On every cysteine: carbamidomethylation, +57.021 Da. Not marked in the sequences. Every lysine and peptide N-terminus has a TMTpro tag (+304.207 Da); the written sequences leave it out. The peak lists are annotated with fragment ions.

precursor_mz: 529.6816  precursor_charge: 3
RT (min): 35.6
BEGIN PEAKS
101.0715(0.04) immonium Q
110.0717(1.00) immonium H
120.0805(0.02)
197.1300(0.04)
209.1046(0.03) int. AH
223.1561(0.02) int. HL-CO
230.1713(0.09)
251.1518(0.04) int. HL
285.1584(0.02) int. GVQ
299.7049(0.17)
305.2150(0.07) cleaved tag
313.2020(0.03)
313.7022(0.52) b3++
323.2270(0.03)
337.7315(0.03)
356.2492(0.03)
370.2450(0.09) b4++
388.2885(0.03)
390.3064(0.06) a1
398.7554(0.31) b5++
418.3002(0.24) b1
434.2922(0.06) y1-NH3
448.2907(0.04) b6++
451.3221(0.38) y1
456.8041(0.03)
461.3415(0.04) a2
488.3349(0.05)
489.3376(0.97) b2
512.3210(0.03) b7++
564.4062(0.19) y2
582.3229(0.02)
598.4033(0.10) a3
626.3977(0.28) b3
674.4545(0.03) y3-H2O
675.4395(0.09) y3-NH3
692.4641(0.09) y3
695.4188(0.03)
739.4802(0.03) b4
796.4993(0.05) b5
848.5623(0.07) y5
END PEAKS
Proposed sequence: LAHLGVQIK (99%)
PTMs: only the fixed ones; Elemental formula: C61[13C]14H129N15[15N]4O17; Calculated monoisotopic mass: 1586.0165 Da; Intensity explained: 89%; Taxon: Mus musculus; Precursor neutral mass: 1586.023 Da; Order not shown by the fragments: none

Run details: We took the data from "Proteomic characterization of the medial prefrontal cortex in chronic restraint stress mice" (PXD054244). Species of origin: Mus musculus. Experimental condition: material: medial prefrontal cortex. Cleavage enzyme: trypsin. For these measurements the instrument was Orbitrap Fusion Lumos.